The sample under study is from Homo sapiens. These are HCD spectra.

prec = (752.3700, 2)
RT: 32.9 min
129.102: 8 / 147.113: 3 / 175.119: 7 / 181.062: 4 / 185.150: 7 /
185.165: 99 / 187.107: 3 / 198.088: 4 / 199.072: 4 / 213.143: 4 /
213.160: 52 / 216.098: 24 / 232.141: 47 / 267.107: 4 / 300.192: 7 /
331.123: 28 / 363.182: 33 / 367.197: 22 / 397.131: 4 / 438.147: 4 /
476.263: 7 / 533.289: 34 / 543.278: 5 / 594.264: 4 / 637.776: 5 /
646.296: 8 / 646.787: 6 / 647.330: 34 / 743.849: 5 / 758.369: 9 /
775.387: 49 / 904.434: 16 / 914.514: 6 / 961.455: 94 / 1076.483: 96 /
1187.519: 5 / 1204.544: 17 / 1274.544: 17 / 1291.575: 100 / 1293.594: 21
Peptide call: IVSQDGEQNGLMGR
Confidence in the match: 0.99
Could also be: none close
Elemental formula: C60H102N20O23S; Calculated monoisotopic mass: 1502.7147 Da; Error: +7.1 ppm; Matched intensity: 89%; Order taken from the database: I1-V2
Peak identities: y1 (175.119), y2 (232.141), y3 (363.182), y4 (476.263), y5 (533.289), y6 (647.330), y7 (775.387), y8 (904.434), y9 (961.455), y10 (1076.483), y11 (1204.544), y12 (1291.575), y12++ (646.296), b2 (213.160), b3 (300.192), b5 (543.278), y7-NH3 (758.369), y11-NH3 (1187.519), y11-NH3++ (594.264), y12-NH3 (1274.544), y12-NH3++ (637.776), a2 (185.165), precursor-NH3++ (743.849), internal VS (187.107), internal SQ-H2O (198.088), internal SQ (216.098), internal SQD (331.123)